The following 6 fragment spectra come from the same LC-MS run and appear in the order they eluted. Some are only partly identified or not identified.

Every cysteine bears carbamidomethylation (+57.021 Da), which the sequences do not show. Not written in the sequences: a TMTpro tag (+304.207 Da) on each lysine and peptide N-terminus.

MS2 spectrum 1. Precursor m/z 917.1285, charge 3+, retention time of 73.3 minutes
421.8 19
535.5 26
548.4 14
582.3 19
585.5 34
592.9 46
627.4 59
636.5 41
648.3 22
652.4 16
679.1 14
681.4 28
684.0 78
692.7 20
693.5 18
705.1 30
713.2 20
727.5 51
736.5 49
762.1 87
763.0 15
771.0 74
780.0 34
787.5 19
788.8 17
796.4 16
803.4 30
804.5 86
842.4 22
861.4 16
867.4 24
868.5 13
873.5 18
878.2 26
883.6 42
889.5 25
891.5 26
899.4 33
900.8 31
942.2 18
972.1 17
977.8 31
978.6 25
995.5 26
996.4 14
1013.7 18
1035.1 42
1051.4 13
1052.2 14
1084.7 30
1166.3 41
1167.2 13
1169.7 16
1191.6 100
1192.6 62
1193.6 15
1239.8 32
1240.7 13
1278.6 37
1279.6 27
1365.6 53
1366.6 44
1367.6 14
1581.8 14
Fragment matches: 582.3 -> y4, 681.4 -> y5 +V, 796.4 -> y6 +D, 867.4 -> y7 +A, 995.5 -> y8 +Q, 1191.6 -> y10 +PV, 1278.6 -> y11 +S, 1365.6 -> y12 +S, 648.3 -> b3 +LDD, 705.1 -> b4 +G, 842.4 -> b5 +H, 421.8 -> b5++, 535.5 -> b7++ +LN, 592.9 -> b8++ +N(+0.98), 636.5 -> b9++ +S, 692.7 -> b10++ +L, 736.5 -> b11++ +S, 780.0 -> b12++ +S, 878.2 -> b14++ +PV, 942.2 -> b15++ +Q, 977.8 -> b16++ +A, 1035.1 -> b17++ +D, 1084.7 -> b18++ +V, 1239.8 -> b20++ +YF, 727.5 -> b11-H2O++, 771.0 -> b12-H2O++, 1051.4 -> y19++ or b7-H2O, 1166.3 -> b19++ or y21++, 868.5 -> y7 isotope, 996.4 -> y8 isotope, 1192.6 -> y10 isotope, 1279.6 -> y11 isotope, 1366.6 -> y12 isotope
Ranking: {"LDDGHLNN(+0.98)SLSSPVQADVYFPR": "60%", "LDDGHLN(+0.98)NSLSSPVQADVYFPR": "40%"}
From protein: Galectin-related protein (LGALSL, Q3ZCW2)
Taxon: Homo sapiens

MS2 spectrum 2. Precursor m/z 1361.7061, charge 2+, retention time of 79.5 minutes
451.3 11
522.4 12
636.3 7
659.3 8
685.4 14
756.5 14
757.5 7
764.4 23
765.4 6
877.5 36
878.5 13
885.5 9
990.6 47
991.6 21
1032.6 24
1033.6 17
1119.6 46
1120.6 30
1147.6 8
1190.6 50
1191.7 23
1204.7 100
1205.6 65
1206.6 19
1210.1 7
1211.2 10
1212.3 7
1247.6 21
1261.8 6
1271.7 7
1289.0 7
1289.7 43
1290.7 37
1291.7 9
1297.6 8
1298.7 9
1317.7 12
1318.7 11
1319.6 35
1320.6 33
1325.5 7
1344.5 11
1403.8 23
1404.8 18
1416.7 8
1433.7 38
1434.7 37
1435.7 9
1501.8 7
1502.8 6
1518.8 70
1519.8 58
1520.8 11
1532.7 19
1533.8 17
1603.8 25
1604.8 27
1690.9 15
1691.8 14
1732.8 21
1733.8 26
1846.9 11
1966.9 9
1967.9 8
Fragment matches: 451.3 -> y1 +K, 522.4 -> y2 +A, 685.4 -> y3 +Y, 756.5 -> y4 +A, 885.5 -> y5 +E, 1032.6 -> y6 +F, 1147.6 -> y7 +D, 1204.7 -> y8 +G, 1319.6 -> y9 +N(+0.98), 1433.7 -> y10 +N, 1532.7 -> y11 +V, 1603.8 -> y12 +A, 1732.8 -> y13 +E, 636.3 -> b3 +TTE, 764.4 -> b4 +Q, 877.5 -> b5 +L, 990.6 -> b6 +I, 1119.6 -> b7 +E, 1190.6 -> b8 +A, 1289.7 -> b9 +V, 1403.8 -> b10 +N, 1518.8 -> b11 +N(+0.98), 1690.9 -> b13 +GD, 1966.9 -> b15 +FE, 1416.7 -> y10-NH3, 1271.7 -> b9-H2O, 1501.8 -> b11-NH3, 1261.8 -> a9, 757.5 -> y4 isotope, 765.4 -> b4 isotope, 878.5 -> b5 isotope, 991.6 -> b6 isotope, 1033.6 -> y6 isotope, 1120.6 -> b7 isotope, 1191.7 -> b8 isotope, 1205.6 -> y8 isotope, 1290.7 -> b9 isotope, 1320.6 -> y9 isotope, 1404.8 -> b10 isotope, 1434.7 -> y10 isotope, 1502.8 -> b11-NH3 isotope, 1519.8 -> b11 isotope, 1533.8 -> y11 isotope, 1604.8 -> y12 isotope, 1691.8 -> b13 isotope, 1733.8 -> y13 isotope, 1967.9 -> b15 isotope
Ranking: {"TTEQLIEAVNN(+0.98)GDFEAYAK": "98%"}
Calculated mass: 2721.3994 Da
Intensity explained: 87%
Bonds covered: 16 of 18
From protein: Calcium/calmodulin-dependent protein kinase type II subunit beta (CAMK2B, Q13554)
Taxon: Homo sapiens

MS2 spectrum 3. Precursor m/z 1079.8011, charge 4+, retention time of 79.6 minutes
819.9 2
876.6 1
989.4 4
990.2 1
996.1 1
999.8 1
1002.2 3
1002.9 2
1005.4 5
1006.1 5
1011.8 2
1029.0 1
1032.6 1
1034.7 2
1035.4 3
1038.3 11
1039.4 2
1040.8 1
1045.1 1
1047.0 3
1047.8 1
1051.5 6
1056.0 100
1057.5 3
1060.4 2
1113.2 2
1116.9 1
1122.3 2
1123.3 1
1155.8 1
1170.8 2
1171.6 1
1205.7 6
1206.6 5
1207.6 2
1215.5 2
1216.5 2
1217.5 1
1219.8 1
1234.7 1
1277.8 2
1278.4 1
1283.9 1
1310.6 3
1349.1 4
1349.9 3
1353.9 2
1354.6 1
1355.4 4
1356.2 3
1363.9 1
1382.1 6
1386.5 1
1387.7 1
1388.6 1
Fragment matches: 1051.5 -> y9, 1205.7 -> y11 +PG, 1215.5 -> b8, 1170.8 -> b17++, 1206.6 -> y11 isotope, 1216.5 -> b8 isotope
Ranking: {"GSYMEVEDNRS(+79.97)QVETDDLILKPGVVHVIDVDR": "20%", "QSSASHLFTLT(+79.97)VLSNHANEKVEMLLGAETQSER": "10%", "GS(+79.97)YMEVEDNRSQVETDDLILKPGVVHVIDVDR": "10%", "GSYMEVEDNRSQVET(+79.97)DDLILKPGVVHVIDVDR": "5%"}

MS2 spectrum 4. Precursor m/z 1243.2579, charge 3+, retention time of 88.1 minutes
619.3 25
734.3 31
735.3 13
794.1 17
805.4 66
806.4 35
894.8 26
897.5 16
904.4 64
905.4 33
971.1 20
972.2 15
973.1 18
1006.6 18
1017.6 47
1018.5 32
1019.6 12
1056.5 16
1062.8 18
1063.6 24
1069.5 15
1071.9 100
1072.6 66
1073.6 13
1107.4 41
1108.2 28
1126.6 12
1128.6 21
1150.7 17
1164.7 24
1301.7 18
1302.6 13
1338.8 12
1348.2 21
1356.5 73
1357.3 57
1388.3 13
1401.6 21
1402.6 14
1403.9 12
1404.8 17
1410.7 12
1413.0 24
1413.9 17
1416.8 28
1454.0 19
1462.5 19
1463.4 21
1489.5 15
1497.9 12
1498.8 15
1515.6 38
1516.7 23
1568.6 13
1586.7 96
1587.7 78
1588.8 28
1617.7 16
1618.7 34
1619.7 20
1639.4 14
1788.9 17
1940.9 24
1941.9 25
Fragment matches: 619.3 -> y5, 734.3 -> y6 +D, 805.4 -> y7 +A, 904.4 -> y8 +V, 1017.6 -> y9 +I, 1301.7 -> y12 +GNI, 1617.7 -> y15 +DSN, 894.8 -> y17++ +AV, 1071.9 -> y21++, 1107.4 -> y22++ +A, 897.5 -> b6, 1069.5 -> b8 +GN(+0.98), 1126.6 -> b9 +G, 1401.6 -> b11 +QF, 1515.6 -> b12 +N, 1586.7 -> b13 +A, 1940.9 -> b17, 971.1 -> b17++, 1006.6 -> b18++ +A, 1056.5 -> b19++ +V, 1356.5 -> b25++, 1413.0 -> b26++ +I, 1462.5 -> b27++ +V, 1497.9 -> b28++ +A, 1568.6 -> b13-H2O, 735.3 -> y6 isotope, 806.4 -> y7 isotope, 905.4 -> y8 isotope, 1018.5 -> y9 isotope, 1302.6 -> y12 isotope, 1402.6 -> b11 isotope, 1516.7 -> b12 isotope, 1587.7 -> b13 isotope, 1941.9 -> b17 isotope
Ranking: {"FGSN(+0.98)GEGN(+0.98)GQFNAPTGVAVDSNGNIIVADWGNSR": "80%"}

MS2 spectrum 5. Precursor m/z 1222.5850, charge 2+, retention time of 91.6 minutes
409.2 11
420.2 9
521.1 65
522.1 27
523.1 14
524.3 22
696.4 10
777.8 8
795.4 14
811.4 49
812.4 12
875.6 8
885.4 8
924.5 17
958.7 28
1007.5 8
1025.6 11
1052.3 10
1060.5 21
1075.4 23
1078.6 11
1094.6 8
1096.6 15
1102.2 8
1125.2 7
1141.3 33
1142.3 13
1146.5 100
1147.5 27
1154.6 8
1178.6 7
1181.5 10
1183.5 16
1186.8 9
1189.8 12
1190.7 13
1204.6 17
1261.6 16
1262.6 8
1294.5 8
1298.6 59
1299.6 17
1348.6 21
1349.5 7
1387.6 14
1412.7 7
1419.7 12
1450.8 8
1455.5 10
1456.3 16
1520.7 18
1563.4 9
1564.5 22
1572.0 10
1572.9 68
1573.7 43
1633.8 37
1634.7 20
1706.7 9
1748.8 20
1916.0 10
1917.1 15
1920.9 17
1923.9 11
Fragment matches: 409.2 -> y3 +YAR, 524.3 -> y4 +D, 885.4 -> y7 +FVD, 1146.5 -> y9 +NF, 1261.6 -> y10 +N(+0.98), 1348.6 -> y11 +S, 1419.7 -> y12 +A, 1520.7 -> y13 +T, 1633.8 -> y14 +L, 1748.8 -> y15 +D, 420.2 -> b1 +D, 696.4 -> b3 +YL, 811.4 -> b4 +D, 924.5 -> b5 +L, 1025.6 -> b6 +T, 1096.6 -> b7 +A, 1298.6 -> b9 +SN(+0.98), 1412.7 -> b10 +N, 1706.7 -> b12 +FF, 1920.9 -> b14 +VD, 1007.5 -> b6-H2O, 1078.6 -> b7-H2O, 812.4 -> b4 isotope, 1147.5 -> y9 isotope, 1262.6 -> y10 isotope, 1299.6 -> b9 isotope, 1349.5 -> y11 isotope, 1634.7 -> y14 isotope
Ranking: {"DYLDLTASN(+0.98)NFFVDDYAR": "98%"}
Calculated mass: 2443.1504 Da
Intensity explained: 48%
Bonds covered: 13 of 17
From protein: UDP-glucose:glycoprotein glucosyltransferase 1 (UGGT1, Q9NYU2)
Taxon: Homo sapiens

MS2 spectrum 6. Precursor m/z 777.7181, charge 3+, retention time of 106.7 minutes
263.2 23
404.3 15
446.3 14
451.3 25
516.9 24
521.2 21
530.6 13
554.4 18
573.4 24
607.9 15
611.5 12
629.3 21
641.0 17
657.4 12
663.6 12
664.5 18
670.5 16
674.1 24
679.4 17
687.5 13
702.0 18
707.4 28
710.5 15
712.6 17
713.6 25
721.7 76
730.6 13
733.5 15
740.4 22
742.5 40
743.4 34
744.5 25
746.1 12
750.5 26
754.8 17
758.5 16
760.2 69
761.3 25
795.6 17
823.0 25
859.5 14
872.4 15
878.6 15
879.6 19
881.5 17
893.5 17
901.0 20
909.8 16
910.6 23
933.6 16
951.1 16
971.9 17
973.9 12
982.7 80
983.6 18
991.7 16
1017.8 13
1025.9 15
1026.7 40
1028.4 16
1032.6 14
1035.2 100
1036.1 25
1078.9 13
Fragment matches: 263.2 -> y2 +PF, 872.4 -> y7, 707.4 -> b3 +LCE, 933.6 -> b5 +PE, 1032.6 -> b6 +V, 674.1 -> b9++ +LNS, 730.6 -> b10++ +L, 859.5 -> b12++ +EE, 991.7 -> b14++ +TY, 1035.2 -> b15++ +S, 721.7 -> b10-H2O++, 982.7 -> b14-H2O++, 679.4 -> a3
Ranking: {"LCEPEVLNSLEETYSPF": "90%"}
Calculated mass: 2330.1313 Da
Intensity explained: 30%
Bonds covered: 8 of 16
From protein: Zinc finger CCCH domain-containing protein 14 (ZC3H14, Q6PJT7)
Taxon: Homo sapiens
Specificity: one end was not made by the enzyme

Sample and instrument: organism=Homo sapiens. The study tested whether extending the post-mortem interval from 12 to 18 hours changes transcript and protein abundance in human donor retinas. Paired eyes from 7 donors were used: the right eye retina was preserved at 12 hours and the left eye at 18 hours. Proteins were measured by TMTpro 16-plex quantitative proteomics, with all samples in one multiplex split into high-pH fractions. The sample: material: retina (macular punch inferior to fovea); mixed in multiplex: post-mortem interval 12 h and 18 h, 7 donors; fraction: high pH fraction 22% acetonitrile. The digest was prepared with trypsin. Mass spectrometer: Orbitrap Eclipse. Fragmentation method: CID. MS2 resolution: low (0.5 m/z tolerance).